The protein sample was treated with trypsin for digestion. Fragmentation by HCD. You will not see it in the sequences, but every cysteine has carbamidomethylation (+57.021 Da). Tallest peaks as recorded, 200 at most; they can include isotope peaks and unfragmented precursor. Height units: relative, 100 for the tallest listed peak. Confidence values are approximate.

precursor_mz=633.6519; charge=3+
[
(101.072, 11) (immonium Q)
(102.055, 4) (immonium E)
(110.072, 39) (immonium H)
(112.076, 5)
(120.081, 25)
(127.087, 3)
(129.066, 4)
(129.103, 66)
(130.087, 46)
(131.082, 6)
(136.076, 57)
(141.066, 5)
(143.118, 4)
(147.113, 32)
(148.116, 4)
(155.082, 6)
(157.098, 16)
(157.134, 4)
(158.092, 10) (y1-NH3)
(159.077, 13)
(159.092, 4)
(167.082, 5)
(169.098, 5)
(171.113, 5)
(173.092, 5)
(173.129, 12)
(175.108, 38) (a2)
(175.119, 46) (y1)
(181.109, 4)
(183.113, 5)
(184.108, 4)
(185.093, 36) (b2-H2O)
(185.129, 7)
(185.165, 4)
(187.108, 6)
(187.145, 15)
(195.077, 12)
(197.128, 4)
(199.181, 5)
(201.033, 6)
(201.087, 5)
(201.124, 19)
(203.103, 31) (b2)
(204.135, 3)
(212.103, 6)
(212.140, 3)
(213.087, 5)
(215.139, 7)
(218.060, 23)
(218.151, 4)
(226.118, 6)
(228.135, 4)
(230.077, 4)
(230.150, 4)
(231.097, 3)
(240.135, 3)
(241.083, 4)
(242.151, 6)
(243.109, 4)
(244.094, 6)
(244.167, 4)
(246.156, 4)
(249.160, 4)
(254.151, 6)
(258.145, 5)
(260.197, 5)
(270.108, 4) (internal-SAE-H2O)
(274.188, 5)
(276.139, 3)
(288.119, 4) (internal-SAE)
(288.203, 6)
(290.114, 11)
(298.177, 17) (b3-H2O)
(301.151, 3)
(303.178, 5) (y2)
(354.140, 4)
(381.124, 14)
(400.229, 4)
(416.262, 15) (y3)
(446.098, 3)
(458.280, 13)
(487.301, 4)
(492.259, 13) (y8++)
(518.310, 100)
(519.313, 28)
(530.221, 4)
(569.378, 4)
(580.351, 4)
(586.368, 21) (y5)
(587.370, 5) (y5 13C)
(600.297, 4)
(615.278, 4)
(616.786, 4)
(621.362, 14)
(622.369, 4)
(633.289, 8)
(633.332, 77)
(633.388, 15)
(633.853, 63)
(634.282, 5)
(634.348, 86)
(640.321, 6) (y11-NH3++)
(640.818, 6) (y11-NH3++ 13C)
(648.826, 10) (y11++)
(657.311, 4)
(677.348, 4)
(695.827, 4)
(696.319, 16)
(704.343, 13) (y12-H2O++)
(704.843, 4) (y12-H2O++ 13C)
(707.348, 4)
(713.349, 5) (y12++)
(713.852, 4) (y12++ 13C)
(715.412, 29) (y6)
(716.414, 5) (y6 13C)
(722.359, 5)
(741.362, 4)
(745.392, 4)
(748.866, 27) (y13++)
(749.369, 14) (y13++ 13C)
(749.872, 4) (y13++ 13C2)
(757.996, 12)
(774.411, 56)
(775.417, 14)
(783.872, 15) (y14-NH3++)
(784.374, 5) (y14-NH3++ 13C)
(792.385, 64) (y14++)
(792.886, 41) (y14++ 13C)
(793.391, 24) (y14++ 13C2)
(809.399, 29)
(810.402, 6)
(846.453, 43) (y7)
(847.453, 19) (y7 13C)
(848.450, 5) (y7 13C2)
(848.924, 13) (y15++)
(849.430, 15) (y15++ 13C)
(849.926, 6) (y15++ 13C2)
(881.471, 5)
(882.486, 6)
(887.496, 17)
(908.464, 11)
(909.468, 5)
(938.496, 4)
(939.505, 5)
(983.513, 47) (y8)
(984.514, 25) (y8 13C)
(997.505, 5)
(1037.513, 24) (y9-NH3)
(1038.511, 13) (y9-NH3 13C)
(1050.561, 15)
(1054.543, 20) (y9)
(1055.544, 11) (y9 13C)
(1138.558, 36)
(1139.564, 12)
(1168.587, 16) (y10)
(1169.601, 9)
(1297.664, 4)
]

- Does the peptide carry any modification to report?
  Negative.

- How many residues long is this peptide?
  Length: 17 residues.

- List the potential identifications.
  TTLSAEQNAHMEAVLQR, 99%

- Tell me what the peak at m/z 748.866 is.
  The peak at m/z 748.866 is assigned to y13++, which represents the last 13 residues (AEQNAHMEAVLQR), charge 2+.

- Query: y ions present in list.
  y1, y2, y3, y5, y6, y7, y8, y9, y10, y11, y12, y13, y14 and y15.

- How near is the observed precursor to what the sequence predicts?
  The mass error is +1.2 ppm, as the calculated m/z is 633.6511.

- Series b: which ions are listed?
  b2.